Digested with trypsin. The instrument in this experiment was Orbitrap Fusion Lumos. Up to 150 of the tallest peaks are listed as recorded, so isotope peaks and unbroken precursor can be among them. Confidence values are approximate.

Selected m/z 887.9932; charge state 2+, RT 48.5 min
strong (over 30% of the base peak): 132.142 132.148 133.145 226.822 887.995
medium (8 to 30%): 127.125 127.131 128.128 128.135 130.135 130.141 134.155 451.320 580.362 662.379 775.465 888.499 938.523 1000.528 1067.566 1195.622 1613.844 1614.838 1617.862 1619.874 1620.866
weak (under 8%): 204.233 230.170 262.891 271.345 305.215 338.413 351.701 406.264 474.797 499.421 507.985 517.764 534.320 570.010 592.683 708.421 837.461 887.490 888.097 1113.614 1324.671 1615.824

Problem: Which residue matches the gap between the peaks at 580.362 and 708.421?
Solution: That is a gap of 128.059, so it matches glutamine (Q) (residue mass 128.059).

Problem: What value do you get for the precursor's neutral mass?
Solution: Multiplying (m/z − 1.00728) by 2 gives a neutral mass of 1773.972 Da.

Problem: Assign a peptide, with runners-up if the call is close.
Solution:
  [+304.2071]-TQQLYEQEK[+304.2071] - 0.99

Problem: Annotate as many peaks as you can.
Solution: {"887.995": "prec^2+", "132.142": "tag reporter", "132.148": "tag reporter", "133.145": "tag reporter", "130.141": "tag reporter", "888.499": "prec^2+ isotope", "130.135": "tag reporter", "128.135": "tag reporter", "1000.528": "y5", "134.155": "tag reporter", "1067.566": "b6", "127.131": "tag reporter", "451.320": "y1", "662.379": "b3", "128.128": "tag reporter", "938.523": "b5", "775.465": "b4", "580.362": "y2", "127.125": "tag reporter", "1195.622": "b7", "837.461": "y4", "534.320": "b2", "1324.671": "b8", "708.421": "y3", "1113.614": "y6", "406.264": "b1", "305.215": "intact tag"}